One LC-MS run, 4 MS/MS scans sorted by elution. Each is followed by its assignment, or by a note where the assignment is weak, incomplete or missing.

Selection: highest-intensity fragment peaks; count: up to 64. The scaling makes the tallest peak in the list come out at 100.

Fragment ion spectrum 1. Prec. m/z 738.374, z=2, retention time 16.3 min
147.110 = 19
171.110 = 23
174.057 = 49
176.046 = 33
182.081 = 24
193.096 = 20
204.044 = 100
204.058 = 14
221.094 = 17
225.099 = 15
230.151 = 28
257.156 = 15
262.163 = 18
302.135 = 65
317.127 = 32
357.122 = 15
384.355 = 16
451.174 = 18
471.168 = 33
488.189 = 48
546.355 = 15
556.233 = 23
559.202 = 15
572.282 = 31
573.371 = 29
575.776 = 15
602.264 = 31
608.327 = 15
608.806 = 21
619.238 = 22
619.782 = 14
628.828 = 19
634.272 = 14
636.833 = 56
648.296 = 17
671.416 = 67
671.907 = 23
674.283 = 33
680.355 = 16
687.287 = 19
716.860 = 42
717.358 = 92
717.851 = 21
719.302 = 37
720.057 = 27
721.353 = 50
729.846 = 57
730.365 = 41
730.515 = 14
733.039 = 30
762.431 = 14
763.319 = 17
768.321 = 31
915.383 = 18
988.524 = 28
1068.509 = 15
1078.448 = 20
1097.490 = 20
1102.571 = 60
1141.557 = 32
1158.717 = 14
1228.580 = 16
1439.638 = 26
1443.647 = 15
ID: FLGGSHDNSISLTK 60%; alternatively other 40%
Interpreted peaks:
- 762.43: y7
- 915.38: b9
- 1228.58: b12
- 230.15: y2-18
- 1141.56: y11-17
- 1097.49: b11-18

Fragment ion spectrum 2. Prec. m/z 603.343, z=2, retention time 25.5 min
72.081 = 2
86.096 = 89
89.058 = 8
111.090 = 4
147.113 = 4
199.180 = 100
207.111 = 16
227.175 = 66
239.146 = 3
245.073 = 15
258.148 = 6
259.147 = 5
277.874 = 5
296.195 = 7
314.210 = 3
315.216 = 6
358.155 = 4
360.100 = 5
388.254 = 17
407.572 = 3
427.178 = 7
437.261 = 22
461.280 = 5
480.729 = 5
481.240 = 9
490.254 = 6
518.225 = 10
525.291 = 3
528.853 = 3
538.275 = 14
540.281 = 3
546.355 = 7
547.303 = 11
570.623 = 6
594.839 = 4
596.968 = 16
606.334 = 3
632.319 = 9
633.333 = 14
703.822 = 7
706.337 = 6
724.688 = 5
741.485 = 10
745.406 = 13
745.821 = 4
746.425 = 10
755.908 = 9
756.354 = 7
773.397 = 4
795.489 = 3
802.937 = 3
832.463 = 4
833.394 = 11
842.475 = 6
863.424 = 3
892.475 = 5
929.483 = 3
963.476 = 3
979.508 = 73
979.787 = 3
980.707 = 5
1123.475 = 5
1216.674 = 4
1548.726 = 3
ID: LISFLDELQK 99%
Interpreted peaks:
- 147.11: y1
- 388.25: y3
- 632.32: y5
- 745.41: y6
- 892.48: y7
- 979.51: y8
- 490.25: y8(2+)
- 227.18: b2
- 314.21: b3
- 461.28: b4
- 258.15: y2-17
- 296.20: b3-18
- 199.18: a2
- 594.84: parent-17(2+)
- 86.10: immonium L/I

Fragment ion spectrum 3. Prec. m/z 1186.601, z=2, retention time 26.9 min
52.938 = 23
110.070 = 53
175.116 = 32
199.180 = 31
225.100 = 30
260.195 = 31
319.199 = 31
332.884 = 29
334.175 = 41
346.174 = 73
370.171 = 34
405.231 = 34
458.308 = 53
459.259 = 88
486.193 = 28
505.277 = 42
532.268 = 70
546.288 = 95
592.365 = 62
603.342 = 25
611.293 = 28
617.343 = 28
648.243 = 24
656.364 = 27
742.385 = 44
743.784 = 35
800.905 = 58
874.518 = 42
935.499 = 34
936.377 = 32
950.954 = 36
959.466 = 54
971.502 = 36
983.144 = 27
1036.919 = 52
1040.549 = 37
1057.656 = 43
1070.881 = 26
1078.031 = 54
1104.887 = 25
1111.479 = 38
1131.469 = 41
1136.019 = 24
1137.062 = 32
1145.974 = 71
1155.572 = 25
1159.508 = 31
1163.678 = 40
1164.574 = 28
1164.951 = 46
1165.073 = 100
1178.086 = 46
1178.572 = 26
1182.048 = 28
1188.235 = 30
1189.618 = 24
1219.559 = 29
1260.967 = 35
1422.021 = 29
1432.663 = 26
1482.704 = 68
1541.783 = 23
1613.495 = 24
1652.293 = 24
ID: SFVASHIANILDSDEVGIEDLK 90%
Interpreted peaks:
- 260.20: y2
- 617.34: y5
- 1219.56: y11
- 334.18: b3
- 742.39: b7
- 1040.55: b10
- 656.36: y6-18
- 611.29: b6-18
- 1178.09: parent-17(2+)
- 110.07: immonium H

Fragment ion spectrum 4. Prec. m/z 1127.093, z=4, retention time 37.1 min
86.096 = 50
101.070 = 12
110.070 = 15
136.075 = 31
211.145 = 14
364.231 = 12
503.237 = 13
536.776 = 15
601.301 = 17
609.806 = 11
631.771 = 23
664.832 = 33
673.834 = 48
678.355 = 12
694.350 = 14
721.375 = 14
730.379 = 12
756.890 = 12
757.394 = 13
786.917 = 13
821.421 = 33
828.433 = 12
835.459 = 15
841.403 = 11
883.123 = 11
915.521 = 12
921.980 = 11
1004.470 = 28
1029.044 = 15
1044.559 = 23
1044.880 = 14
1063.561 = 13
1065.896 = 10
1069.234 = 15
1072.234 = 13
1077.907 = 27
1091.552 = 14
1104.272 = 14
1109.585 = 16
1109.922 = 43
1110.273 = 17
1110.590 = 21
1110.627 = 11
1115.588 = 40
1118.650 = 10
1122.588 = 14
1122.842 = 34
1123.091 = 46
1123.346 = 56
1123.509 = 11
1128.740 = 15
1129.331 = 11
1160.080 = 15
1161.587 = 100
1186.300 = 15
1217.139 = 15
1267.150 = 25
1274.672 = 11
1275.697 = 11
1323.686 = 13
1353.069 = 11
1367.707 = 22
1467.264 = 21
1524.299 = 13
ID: IRNDDLNYIQTLLTVSLTLHLLQADEHTLPIAADLMTSSR 90%
Interpreted peaks:
- 694.35: y6
- 1161.59: y11
- 1274.67: y12
- 756.89: y14(2+)
- 821.42: y15(2+)
- 1091.55: y20(2+)
- 1160.08: y21(2+)
- 1267.15: y23(2+)
- 1323.69: y24(2+)
- 1467.26: y27(2+)
- 841.40: b7
- 1004.47: b8
- 673.83: b11(2+)
- 730.38: b12(2+)
- 786.92: b13(2+)
- 1275.70: b22(2+)
- 1077.91: b28(3+)
- 1115.59: b29(3+)
- 664.83: b11-18(2+)
- 721.38: b12-18(2+)
- 828.43: b14-18(2+)
- 921.98: b16-17(2+)
- 1029.04: b18-17(2+)
- 1122.59: parent-18(4+)
- 1122.84: parent-17(4+)
- 211.15: int LP
- 364.23: int LHL
- 86.10: immonium L/I
- 101.07: immonium Q
- 110.07: immonium H
- 136.08: immonium Y
- 757.39: y14(2+) isotope
- 1123.09: parent-17(4+) isotope
- 1123.35: parent-17(4+) 2nd isotope

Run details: Protease used: trypsin. The fragments were produced by CID.